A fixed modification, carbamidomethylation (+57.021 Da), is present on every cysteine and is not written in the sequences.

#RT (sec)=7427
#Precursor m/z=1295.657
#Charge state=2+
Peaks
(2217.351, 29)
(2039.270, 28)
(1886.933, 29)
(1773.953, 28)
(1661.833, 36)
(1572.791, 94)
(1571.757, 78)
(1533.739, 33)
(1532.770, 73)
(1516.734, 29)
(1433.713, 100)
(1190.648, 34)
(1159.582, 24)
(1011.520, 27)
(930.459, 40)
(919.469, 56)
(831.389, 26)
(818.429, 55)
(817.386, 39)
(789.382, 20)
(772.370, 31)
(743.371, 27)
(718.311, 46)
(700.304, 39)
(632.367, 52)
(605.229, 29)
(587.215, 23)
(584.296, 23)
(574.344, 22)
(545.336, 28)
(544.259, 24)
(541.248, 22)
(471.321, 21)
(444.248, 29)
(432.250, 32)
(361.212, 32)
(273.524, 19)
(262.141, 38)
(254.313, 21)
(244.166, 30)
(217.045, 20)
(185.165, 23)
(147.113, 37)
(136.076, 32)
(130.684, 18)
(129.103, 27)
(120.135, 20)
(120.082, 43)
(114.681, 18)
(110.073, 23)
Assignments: y1 = 147.113, y2 = 262.141, y3 = 361.212, y4 = 432.250, y5 = 545.336, y6 = 632.367, y8 = 818.429, y9 = 919.469, y12 = 1190.648, y14 = 1433.713, y15 = 1532.770, y17 = 1773.953, b5 = 544.259, b7 = 817.386, b8 = 930.459, y1-H2O = 129.103, a2 = 185.165, a7 = 789.382
Candidate: IVSEDCLLQVDQSAITGESLAVDK (0.99)
Elemental formula: C109H184N28O42S
Theoretical neutral mass: 2589.2844 Da
Neutral mass: 2589.299 Da

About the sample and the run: The sample is from Candida albicans. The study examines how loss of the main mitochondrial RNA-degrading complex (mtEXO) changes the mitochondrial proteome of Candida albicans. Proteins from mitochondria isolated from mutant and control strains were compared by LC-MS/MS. The sample: material: isolated mitochondria; extract: FASP trypsin digest. enzyme=trypsin. Recorded with HCD fragmentation (instrument: LTQ Orbitrap Elite).